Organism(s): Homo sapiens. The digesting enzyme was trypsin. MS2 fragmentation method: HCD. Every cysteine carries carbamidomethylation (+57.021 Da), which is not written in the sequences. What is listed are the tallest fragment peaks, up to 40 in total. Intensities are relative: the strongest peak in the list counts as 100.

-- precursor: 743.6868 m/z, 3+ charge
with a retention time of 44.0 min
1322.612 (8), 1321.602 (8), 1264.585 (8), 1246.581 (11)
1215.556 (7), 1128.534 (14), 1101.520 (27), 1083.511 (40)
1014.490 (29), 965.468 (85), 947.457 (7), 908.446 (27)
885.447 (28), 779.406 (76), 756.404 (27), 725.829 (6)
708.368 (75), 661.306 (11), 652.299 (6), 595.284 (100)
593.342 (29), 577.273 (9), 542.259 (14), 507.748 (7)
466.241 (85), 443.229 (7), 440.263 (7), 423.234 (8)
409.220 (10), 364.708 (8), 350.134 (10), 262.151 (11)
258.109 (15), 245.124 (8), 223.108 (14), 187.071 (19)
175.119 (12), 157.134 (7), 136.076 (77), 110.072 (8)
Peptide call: [+42.0106]-ATLHKYEESYGEALEGFSR
P(correct): 0.75
Lower-ranked matches: ATLHK[+42.0106]YEESYGEALEGFSR (0.20)
Positional isomers that this scan does not fully resolve.
From protein: Tetratricopeptide repeat protein 5 (TTC5, Q8N0Z6); Protein's organism: Homo sapiens; Observed mass: 2228.039 Da
Identified fragments for the leading candidate:
110.072 → imm(H)
136.076 → imm(Y)
175.119 → y1
187.071 → int. GE
245.124 → y2-NH3
258.109 → int. GEA
262.151 → y2
350.134 → int. YGE
409.220 → y3
443.229 → b7++
466.241 → y4
507.748 → b8++
542.259 → b9-H2O++
577.273 → y5-H2O
593.342 → b5
595.284 → y5
652.299 → b11-H2O++
661.306 → b11++
708.368 → y6
725.829 → b12++
756.404 → b6
779.406 → y7
885.447 → b7
908.446 → y8
947.457 → y9-H2O
965.468 → y9
1014.490 → b8
1083.511 → b9-H2O
1101.520 → b9
1128.534 → y10
1215.556 → y11
1246.581 → b10-H2O
1264.585 → b10
1321.602 → b11
1322.612 → b11 isotope